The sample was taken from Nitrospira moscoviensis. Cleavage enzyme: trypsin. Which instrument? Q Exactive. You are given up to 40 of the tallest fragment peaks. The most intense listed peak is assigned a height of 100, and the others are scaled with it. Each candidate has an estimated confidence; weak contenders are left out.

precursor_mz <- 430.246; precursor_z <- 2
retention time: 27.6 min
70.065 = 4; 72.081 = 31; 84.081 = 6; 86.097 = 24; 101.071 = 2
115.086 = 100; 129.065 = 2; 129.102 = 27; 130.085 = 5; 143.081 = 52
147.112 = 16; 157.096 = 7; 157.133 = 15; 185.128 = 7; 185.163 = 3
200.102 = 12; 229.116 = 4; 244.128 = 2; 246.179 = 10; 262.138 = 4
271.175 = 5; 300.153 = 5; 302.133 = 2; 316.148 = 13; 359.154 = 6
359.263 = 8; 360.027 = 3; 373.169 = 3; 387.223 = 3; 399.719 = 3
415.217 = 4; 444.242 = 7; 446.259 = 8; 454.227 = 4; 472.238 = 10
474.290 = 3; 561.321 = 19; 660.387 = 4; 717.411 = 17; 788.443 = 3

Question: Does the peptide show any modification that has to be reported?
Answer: No, none to report.

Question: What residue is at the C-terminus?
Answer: Residue: lysine (K).

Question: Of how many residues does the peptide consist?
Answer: Peptide length = 9 residues.

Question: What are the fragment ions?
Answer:
  147.112 y(1) +K
  246.179 y(2) +V
  359.263 y(3) +L
  474.290 y(4) +D
  561.321 y(5) +S
  660.387 y(6) +V
  717.411 y(7) +G
  788.443 y(8) +A
  143.081 b(2) +AA
  200.102 b(3) +G
  129.102 y(1)-H2O
  130.085 y(1)-NH3
  115.086 a(2)
  101.071 int. AG-CO
  129.065 int. AG
  157.096 int. GV
  229.116 int. DL
  244.128 int. GVS
  302.133 int. VSD
  316.148 int. SDL
  359.154 int. GVSD
  415.217 int. VSDL
  72.081 V immonium
  84.081 K-NH3 immonium
  86.097 L/I immonium

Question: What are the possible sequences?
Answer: AAGVSDLVK
Certainty: confident
Other contenders: -

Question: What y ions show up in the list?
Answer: y1, y2, y3, y4, y5, y6, y7 and y8.

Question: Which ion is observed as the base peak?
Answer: Assignment for m/z 115.086: a(2), i.e. the first 2 residues (AA), charge 1+, minus CO.

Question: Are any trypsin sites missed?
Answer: None present.

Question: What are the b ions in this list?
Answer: b2 and b3.